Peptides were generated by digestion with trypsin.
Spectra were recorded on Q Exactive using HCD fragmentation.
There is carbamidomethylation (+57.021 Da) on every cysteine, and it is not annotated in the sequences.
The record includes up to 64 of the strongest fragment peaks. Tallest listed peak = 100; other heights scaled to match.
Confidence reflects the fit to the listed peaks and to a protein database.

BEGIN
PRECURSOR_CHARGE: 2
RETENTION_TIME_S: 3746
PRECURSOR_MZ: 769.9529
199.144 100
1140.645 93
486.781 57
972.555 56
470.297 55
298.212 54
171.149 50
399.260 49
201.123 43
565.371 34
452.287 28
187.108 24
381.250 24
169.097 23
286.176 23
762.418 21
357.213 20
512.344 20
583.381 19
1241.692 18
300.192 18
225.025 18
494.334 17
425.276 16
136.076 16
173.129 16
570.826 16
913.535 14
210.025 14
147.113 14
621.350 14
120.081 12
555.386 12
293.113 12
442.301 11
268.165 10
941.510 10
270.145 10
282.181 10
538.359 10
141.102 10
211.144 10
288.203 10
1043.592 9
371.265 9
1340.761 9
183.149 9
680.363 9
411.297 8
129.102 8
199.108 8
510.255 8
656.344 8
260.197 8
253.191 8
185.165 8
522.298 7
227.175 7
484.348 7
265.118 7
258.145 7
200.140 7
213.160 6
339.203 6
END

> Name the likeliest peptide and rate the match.
VVVTPAPLGGTGMVLK
Assignment confidence: almost certain, 99%
Lower-ranked matches: none found

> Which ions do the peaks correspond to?
y1-H2O = 129.102; internal PA-CO = 141.102; y1 = 147.113; internal PA = 169.097; a2 = 171.149; internal VT-CO = 173.129; internal PL-CO = 183.149; internal VL-CO = 185.165; internal TP = 199.108; b2 = 199.144; internal VT = 201.123; internal PL = 211.144; internal VL = 213.160; y2 = 260.197; internal PLG = 268.165; internal TPA = 270.145; internal APL = 282.181; b3 = 298.212; internal VVT = 300.192; internal APLG = 339.203; a4 = 371.265; b4-H2O = 381.250; b4 = 399.260; y10++ = 486.781; y11++ = 522.298; y12++ = 570.826; y13++ = 621.350; y8 = 762.418; y10 = 972.555; y11 = 1043.592; y12 = 1140.645; y13 = 1241.692; y14 = 1340.761

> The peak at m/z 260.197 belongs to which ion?
The ion observed at m/z 260.197 is y2. It represents the last 2 residues (LK), charge 1+.

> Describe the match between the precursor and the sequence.
Calc. m/z 769.9524, error +0.7 ppm.

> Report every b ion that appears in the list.
b2, b3 and b4.